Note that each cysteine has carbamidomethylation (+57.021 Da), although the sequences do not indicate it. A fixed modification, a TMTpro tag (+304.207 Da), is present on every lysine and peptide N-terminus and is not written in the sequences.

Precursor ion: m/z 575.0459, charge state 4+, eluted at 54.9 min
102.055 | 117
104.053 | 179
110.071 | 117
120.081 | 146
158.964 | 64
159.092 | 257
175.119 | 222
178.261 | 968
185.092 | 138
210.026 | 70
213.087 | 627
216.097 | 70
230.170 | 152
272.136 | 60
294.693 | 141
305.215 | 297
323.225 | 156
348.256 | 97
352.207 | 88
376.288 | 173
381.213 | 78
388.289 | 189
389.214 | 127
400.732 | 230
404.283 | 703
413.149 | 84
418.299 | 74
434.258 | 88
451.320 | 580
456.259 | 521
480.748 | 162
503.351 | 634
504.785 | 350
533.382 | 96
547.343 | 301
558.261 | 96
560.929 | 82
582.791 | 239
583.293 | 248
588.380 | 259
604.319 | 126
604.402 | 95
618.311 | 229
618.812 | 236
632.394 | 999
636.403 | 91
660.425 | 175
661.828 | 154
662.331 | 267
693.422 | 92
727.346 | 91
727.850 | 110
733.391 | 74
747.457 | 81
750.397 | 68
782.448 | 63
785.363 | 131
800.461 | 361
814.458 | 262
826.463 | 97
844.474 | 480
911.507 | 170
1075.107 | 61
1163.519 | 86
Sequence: VVEPDMSAGFCPDHK - firm, 99%
Formula: C88[13C]14H159N21[15N]4O30S2; Calculated monoisotopic mass: 2296.1477 Da; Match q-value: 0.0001; Species: Mus musculus; Neutral mass: 2296.154 Da
What each peak is:
  102.055 imm E
  104.053 imm M
  110.071 imm H
  120.081 imm F
  185.092 internal-PD-CO
  213.087 internal-PD
  216.097 internal-SAG
  294.693 y2^2+
  305.215 whole tag
  352.207 y3^2+
  376.288 a1
  400.732 y4^2+
  404.283 b1
  451.320 y1
  480.748 y5^2+
  503.351 b2
  582.791 y7^2+
  583.293 y7^2+ iso1
  588.380 y2
  604.402 a3
  618.311 y8^2+
  618.812 y8^2+ iso1
  632.394 b3
  661.828 y9^2+
  727.346 y10^2+
  727.850 y10^2+ iso1
  782.448 y4-H2O
  800.461 y4
  826.463 b5-H2O
  844.474 b5

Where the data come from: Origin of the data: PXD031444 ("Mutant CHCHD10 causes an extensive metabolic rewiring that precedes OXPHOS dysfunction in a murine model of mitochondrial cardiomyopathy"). The sample analysed here came from Mus musculus. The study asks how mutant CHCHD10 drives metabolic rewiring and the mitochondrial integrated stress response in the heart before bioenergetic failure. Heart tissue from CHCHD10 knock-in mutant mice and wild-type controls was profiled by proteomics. Sample conditions: material: heart. Digested with trypsin. Spectra were acquired by HCD fragmentation; the instrument was Orbitrap Fusion Lumos.